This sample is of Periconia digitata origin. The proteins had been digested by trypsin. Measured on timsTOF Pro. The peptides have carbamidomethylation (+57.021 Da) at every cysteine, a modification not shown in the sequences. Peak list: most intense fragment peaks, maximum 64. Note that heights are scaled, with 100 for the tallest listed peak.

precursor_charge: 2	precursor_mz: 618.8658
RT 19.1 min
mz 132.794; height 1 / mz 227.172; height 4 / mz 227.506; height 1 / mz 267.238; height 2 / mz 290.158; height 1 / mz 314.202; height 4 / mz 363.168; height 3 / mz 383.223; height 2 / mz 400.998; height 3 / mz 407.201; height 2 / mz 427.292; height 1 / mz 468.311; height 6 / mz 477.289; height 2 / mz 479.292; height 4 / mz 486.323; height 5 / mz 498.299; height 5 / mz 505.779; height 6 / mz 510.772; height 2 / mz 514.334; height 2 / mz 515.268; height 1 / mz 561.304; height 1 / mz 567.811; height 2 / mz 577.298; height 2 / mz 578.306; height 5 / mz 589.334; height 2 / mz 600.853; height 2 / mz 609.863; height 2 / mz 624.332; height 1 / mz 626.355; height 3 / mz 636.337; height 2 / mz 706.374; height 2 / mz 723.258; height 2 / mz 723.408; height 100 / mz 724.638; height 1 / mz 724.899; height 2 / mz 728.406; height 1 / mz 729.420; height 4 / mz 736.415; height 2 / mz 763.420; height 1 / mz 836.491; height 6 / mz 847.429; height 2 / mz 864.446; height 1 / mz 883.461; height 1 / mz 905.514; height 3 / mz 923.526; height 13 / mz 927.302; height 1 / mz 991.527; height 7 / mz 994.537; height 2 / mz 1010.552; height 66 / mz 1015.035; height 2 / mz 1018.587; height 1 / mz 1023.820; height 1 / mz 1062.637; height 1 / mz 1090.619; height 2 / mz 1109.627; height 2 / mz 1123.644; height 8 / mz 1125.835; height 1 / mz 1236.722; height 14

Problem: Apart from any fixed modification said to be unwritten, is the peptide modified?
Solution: The answer is no.

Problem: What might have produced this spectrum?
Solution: LLSSIPQHLTK (firm, 99%)

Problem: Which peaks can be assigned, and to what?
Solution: y6 723.41, y9 1010.55, prec 1236.72, y8 923.53, y10 1123.64, y9^2 505.78, y7 836.49, y4 498.30, b2 227.17, b3 314.20, y5 626.36, y8-H2O 905.51, y6-NH3 706.37, b10 1090.62, prec-H2O^2 609.86, b4-H2O 383.22

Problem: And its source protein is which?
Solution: Cysteine synthase 1 (PDIGIT_LOCUS2565, A0A9W4XR07), residues 363 to 373.

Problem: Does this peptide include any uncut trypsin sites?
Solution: Missed cleavages: none.